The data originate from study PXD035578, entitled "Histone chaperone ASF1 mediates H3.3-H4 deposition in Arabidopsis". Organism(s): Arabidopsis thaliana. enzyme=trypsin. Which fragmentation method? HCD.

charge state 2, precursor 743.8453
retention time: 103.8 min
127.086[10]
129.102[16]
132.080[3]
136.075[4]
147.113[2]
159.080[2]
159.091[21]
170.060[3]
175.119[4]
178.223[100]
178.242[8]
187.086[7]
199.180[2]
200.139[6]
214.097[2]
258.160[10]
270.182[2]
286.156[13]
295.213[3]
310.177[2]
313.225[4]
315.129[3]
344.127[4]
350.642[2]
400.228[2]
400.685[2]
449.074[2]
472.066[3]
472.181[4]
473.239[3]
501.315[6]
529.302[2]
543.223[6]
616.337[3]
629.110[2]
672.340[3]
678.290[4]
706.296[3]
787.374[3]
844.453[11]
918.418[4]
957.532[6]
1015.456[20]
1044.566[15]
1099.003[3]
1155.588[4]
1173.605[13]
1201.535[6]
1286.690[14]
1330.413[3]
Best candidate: VWWPMDQAYYK (prob. 99%)
Modifications: none
Formula: C73H95N15O17S
Calculated monoisotopic mass: 1485.6751 Da
Error: +0.6 ppm
Matched intensity: 31%
Residues the ladder does not order: V1-W2, P4-M5, Q7-A8
What each peak is: y1-H2O = 129.102, Imm-Y = 136.075, y1 = 147.113, Imm-W = 159.091, a2 = 258.160, b2 = 286.156, y2 = 310.177, internal-DQA = 315.129, internal-PMD = 344.127, y3 = 473.239, internal-PMDQA = 543.223, y5 = 672.340, y6 = 787.374, y8 = 1015.456, y9 = 1201.535